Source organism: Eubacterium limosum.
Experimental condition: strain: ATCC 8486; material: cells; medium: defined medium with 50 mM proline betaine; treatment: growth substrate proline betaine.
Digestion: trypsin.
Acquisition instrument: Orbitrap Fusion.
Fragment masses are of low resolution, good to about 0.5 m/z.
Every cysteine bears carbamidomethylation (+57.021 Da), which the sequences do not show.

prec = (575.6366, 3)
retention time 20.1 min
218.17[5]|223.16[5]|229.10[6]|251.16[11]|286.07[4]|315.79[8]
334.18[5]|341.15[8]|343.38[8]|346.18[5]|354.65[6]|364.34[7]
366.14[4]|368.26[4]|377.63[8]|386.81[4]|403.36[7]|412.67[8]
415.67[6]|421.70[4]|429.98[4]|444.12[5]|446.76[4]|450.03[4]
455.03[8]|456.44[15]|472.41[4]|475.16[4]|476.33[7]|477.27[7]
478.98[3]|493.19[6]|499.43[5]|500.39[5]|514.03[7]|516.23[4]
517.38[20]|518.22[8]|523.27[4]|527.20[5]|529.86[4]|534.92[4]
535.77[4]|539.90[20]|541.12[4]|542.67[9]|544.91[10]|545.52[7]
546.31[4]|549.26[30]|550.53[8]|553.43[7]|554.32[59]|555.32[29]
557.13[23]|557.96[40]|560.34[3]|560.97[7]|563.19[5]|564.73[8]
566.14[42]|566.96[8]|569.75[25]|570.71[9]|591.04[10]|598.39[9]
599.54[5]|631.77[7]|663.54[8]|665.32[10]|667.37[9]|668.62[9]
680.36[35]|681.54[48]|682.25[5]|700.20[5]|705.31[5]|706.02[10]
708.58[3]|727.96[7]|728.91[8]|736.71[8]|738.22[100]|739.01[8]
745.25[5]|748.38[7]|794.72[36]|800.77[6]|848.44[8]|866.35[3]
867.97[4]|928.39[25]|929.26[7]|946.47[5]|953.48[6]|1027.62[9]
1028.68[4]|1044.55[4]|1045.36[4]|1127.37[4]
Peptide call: HLIYASSSSVYGANKK [almost certain, 99%]
Calculated mass: 1723.8893 Da | Precursor error: -0.8 ppm | Intensity explained: 37% | Bond coverage: 8 of 15 | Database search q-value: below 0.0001 | Measured neutral mass: 1723.888 Da | Order not fixed by the main ion series: Y4-A5, G12-K16
Peak identities: y5 517.38; y6 680.36; y9 953.48; y11^2 564.73; y13^2 681.54; y14^2 738.22; y15^2 794.72; b2 251.16; b3 364.34; b5 598.39; b9 946.47; y12-H2O^2 591.04; y14-H2O^2 728.91; b6-H2O 667.37; b9-H2O 928.39; b10-H2O 1027.62; a2 223.16; precursor-H2O^3 569.75; y5 iso1 518.22; b5 iso1 599.54; b9-H2O iso1 929.26; b10-H2O iso1 1028.68